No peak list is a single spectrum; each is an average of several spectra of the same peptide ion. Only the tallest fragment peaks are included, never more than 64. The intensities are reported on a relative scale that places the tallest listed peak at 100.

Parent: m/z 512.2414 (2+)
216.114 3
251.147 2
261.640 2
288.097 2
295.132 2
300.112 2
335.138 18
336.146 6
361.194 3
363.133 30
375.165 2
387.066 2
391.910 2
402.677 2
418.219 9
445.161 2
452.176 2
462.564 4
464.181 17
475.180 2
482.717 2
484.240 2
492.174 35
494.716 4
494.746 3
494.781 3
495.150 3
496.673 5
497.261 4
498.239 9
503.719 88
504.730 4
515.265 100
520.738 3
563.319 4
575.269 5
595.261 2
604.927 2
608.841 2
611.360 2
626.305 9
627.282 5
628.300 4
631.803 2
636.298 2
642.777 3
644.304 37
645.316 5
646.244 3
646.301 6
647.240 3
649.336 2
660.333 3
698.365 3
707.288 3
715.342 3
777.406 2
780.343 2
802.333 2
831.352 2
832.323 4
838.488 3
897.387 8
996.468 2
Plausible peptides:
1) QGGHEPGWR | 99%
Mods: none
Monoisotopic mass: 1022.4682 Da
Share of listed intensity explained: 66%
Stretches of unproven order: Q1-H4, W8-R9
Ion assignments:
515.265 y4
503.719 p-NH3++
644.304 y5
492.174 b5-NH3
363.133 b4-NH3
498.239 y4-NH3
418.219 y3
626.305 y5-H2O
645.316 y5 iso1
627.282 y5-NH3
497.261 y4-H2O
832.323 b8-NH3
646.244 b7-NH3
361.194 y2
295.132 b6-NH3++
831.352 b8-H2O

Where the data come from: Source organism: Zea mays. Fragmentation was carried out by CID.